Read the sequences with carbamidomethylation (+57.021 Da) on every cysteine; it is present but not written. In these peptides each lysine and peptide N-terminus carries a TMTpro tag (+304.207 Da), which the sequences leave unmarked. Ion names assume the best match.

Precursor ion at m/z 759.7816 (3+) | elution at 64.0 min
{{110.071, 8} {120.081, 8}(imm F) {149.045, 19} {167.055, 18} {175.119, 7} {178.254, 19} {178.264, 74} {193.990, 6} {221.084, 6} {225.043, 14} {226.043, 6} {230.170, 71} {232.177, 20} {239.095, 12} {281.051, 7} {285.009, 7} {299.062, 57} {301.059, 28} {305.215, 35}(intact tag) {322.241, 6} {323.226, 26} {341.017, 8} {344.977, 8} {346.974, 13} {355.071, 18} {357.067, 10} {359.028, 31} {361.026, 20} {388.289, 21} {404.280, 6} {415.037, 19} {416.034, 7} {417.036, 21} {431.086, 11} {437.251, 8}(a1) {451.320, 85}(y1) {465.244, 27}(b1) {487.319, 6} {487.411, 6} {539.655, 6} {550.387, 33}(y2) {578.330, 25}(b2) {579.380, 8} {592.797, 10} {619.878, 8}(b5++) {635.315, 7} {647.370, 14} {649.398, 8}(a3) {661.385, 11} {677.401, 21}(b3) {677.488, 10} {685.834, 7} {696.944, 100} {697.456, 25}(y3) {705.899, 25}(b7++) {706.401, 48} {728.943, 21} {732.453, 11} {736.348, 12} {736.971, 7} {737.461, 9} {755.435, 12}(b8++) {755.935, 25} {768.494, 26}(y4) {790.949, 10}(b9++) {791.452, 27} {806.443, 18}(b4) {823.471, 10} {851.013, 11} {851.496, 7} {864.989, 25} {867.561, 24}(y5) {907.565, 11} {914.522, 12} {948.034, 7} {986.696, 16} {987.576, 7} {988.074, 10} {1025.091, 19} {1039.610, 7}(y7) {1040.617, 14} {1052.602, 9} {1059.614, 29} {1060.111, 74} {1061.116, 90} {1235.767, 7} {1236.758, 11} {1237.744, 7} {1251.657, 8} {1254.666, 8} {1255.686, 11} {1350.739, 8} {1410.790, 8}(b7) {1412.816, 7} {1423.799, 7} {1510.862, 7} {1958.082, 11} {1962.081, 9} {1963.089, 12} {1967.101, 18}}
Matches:
* CLVEKGDVAFVK: 90%
Mods: only the fixed ones
Molecular formula: C85[13C]21H176N18[15N]6O27S
Calculated monoisotopic mass: 2276.3384 Da
Precursor mass error: -6.8 ppm
Matched intensity: 22%
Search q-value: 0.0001
Neutral mass: 2276.323 Da

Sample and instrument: Species: Mus musculus. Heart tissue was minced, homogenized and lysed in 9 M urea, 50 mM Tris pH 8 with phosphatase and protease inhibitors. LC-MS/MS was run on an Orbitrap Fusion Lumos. The sample: material: heart. Digestion was done with trypsin. Precursors were fragmented using HCD; instrument: Orbitrap Fusion Lumos.